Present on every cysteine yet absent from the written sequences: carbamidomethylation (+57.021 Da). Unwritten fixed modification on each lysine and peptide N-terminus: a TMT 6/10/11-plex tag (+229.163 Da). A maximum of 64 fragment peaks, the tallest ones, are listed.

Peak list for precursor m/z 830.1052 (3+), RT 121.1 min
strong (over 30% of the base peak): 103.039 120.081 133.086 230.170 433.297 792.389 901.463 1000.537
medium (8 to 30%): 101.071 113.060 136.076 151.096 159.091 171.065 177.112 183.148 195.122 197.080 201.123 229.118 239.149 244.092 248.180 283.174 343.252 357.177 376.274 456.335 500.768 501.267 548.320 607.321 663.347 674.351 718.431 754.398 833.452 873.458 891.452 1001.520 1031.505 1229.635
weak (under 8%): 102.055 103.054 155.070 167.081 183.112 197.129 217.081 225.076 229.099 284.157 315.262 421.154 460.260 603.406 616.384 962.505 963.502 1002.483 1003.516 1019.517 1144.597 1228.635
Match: TEFFFVIDQLQVEDDGK
Conf.: near certain
Runners-up: -
Chemical formula: C109[13C]8H176N22[15N]2O35
Calculated mass: 2487.2939 Da
Error: -0.1 ppm
Share of listed intensity explained: 48%
Protein's organism: Equus caballus
Cleavage: one end was not made by the enzyme
Order not shown by the fragments: T1-E2, I7-D8, Q9-L10
Identified fragments: 101.071 [immonium Q]; 102.055 [immonium E]; 120.081 [immonium F]; 230.170 [cleaved tag]; 357.177 [internal IDQ]; 376.274 [y1]; 433.297 [y2]; 460.260 [b2]; 501.267 [y7-H2O^2+]; 548.320 [y3]; 607.321 [b3]; 663.347 [y4]; 754.398 [b4]; 792.389 [y5]; 873.458 [y6-H2O]; 891.452 [y6]; 901.463 [b5]; 1000.537 [b6]; 1001.520 [y7-H2O]; 1002.483 [y7-NH3]; 1019.517 [y7]; 1228.635 [b8]; 1229.635 [b8 isotope]

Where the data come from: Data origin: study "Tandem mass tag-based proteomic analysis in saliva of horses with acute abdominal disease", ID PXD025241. Taxonomy: Equus caballus. Conditions of this sample: material: saliva; mixed conditions: acute abdominal disease and healthy horses with pooled internal standard. Proteins were cut into peptides with trypsin. The measurements were made on Q Exactive Plus.